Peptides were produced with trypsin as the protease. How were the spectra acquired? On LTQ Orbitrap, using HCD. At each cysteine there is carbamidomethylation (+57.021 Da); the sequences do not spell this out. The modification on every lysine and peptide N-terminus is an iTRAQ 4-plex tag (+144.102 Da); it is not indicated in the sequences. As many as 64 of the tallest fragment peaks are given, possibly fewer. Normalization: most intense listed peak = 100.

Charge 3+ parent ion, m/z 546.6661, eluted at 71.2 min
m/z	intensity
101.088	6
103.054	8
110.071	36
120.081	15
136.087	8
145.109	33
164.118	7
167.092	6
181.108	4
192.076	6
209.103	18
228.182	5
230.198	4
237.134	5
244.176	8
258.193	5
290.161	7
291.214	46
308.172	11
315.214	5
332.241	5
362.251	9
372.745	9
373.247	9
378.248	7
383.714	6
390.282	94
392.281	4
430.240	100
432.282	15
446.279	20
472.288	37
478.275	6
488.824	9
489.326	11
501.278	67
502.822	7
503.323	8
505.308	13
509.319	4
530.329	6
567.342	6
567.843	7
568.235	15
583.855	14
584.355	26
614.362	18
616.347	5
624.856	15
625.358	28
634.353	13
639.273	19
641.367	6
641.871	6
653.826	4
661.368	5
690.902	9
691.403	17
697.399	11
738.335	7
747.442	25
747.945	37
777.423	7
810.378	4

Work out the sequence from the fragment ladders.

The precursor sits at m/z 546.6661 with charge 3+, so the neutral mass is 1636.976 Da.

The y series is read from the C-terminus and starts from water plus a proton (19.018):
y1 291.214: +272.196 = K(+144.10)
y2 390.282: +99.068 = V
y3 505.308: +115.026 = D
y4 634.353: +129.045 = E
y5 747.442: +113.089 = L/I
Interval from the last y ion to the full peptide (MH+): 890.54 = a stretch of undetermined residues

With a proton (1.007) as the starting point, the b ladder from the N-terminus reads:
b1 258.193: +257.186 = L/I with the terminal +144.10
b3 472.288: +214.095 = maybe D + V; order not shown

Across the two ladders, b 472.288 to the complement of y 747.442: 419.26 = maybe F + K(+144.10); order not shown

These singly charged ions give only part of the sequence: L[214.095][419.26]LEDVK. Leu and Ile weigh the same, so both are written L.

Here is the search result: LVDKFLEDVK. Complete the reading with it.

214.095 Da is VD, whose residues add up to 214.095.
419.26 Da is K(+144.10)F, whose residues add up to 419.265.
Its calculated mass is 1636.977 Da, and the precursor gives 1636.976.

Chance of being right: 99%
Annotated peaks:
* 120.081 = F immonium
* 145.109 = intact tag
* 230.198 = a1
* 258.193 = b1
* 291.214 = y1
* 372.745 = b4++
* 390.282 = y2
* 446.279 = b5++
* 472.288 = b3
* 502.822 = b6++
* 503.323 = b6++ isotope
* 505.308 = y3
* 567.342 = b7++
* 567.843 = b7++ isotope
* 583.855 = y7++
* 616.347 = y4-H2O
* 624.856 = b8++
* 634.353 = y4
* 641.367 = y8++
* 641.871 = y8++ isotope
* 690.902 = y9++
* 747.442 = y5